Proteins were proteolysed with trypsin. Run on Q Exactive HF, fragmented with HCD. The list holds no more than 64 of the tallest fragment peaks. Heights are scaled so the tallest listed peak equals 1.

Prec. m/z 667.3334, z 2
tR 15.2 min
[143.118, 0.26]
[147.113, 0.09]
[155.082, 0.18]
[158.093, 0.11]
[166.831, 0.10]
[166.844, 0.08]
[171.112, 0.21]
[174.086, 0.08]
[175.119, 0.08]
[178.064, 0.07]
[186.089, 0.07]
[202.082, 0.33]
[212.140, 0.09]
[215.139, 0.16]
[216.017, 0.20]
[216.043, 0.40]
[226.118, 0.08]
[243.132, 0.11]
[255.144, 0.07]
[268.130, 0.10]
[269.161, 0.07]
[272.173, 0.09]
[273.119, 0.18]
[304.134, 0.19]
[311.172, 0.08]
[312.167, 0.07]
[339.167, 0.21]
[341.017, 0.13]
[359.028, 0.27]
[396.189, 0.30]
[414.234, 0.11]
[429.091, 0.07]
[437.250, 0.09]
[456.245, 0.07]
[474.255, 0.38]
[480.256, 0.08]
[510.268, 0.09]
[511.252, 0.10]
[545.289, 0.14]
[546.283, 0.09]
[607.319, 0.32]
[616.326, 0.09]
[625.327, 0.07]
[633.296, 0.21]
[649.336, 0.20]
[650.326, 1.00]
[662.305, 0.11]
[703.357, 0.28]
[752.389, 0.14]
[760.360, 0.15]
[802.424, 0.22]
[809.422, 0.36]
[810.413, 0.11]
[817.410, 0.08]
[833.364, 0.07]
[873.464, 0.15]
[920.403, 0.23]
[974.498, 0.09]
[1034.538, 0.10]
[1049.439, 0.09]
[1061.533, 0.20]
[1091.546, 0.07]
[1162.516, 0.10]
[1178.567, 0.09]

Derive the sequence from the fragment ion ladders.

Converting the precursor at m/z 667.3334 (2+) to neutral mass gives 1332.652 Da.

y ladder, read from the C-terminal end, beginning with water plus a proton (19.018):
y1 147.113: +128.095 = K
y? 474.255: +327.142 = a gap that this step does not resolve
y? 545.289: +71.034 = A
y? 616.326: +71.037 = A
y? 703.357: +87.031 = S
y? 802.424: +99.067 = V
y? 873.464: +71.040 = A
y? 974.498: +101.034 = T
y? 1061.533: +87.035 = S
Gap between the last y ion and the whole peptide (MH+): 272.13 = a gap that this step does not resolve

The b series is read from the N-terminus and starts from a proton (1.007):
b2 202.082: +201.075 = maybe N + S; order not shown
b3 273.119: +71.037 = A

That gives (201.075 Da)ASTAVSAA(327.142 Da)K; these steps do not settle the rest.

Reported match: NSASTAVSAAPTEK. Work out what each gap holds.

201.075 Da is NS, whose residues add up to 201.075.
327.142 Da is PTE, whose residues add up to 327.143.
Peptide mass: 1332.652 Da (calculated).

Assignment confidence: 0.99
Ion assignments:
| m/z | ion |
|---|---|
| 147.113 | y1 |
| 474.255 | y4 |
| 545.289 | y5 |
| 616.326 | y6 |
| 703.357 | y7 |
| 802.424 | y8 |
| 873.464 | y9 |
| 974.498 | y10 |
| 1061.533 | y11 |
| 202.082 | b2 |
| 273.119 | b3 |
| 456.245 | y4-H2O |
| 174.086 | a2 |